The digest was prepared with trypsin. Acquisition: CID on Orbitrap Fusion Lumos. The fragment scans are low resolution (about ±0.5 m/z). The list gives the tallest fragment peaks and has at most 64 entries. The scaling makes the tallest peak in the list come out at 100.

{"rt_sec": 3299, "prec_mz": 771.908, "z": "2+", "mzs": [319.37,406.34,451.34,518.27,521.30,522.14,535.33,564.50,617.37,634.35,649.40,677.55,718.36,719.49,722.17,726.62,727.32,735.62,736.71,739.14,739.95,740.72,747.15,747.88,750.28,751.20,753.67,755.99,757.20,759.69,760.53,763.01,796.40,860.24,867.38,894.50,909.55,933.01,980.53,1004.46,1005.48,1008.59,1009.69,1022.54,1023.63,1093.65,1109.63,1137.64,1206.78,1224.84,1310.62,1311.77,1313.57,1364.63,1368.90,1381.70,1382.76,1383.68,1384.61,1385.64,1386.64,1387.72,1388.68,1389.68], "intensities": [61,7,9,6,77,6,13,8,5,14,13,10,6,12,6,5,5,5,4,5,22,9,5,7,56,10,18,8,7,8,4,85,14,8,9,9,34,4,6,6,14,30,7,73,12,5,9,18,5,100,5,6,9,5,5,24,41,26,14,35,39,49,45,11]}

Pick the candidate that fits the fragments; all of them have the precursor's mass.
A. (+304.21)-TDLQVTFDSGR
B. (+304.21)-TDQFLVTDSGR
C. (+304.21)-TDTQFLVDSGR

Option B, (+304.21)-TDQFLVTDSGR. Match counts for b and y ions: 11 for A, 17 for B and 10 for C.

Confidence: firm, 99%
Interpreted peaks: [(319.37, "y3 +SGR"), (535.33, "y5 +TD"), (634.35, "y6 +V"), (894.50, "y8 +FL"), (1022.54, "y9 +Q"), (1137.64, "y10 +D"), (406.34, "b1 +(+304.21)-T"), (521.30, "b2 +D"), (649.40, "b3 +Q"), (796.40, "b4 +F"), (909.55, "b5 +L"), (1008.59, "b6 +V"), (1109.63, "b7 +T"), (1224.84, "b8 +D"), (1311.77, "b9 +S"), (518.27, "y5-NH3"), (617.37, "y6-NH3"), (1005.48, "y9-NH3"), (1206.78, "b8-H2O"), (980.53, "a6"), (763.01, "p-H2O++"), (522.14, "b2 13C"), (1009.69, "b6 13C"), (1023.63, "y9 13C")]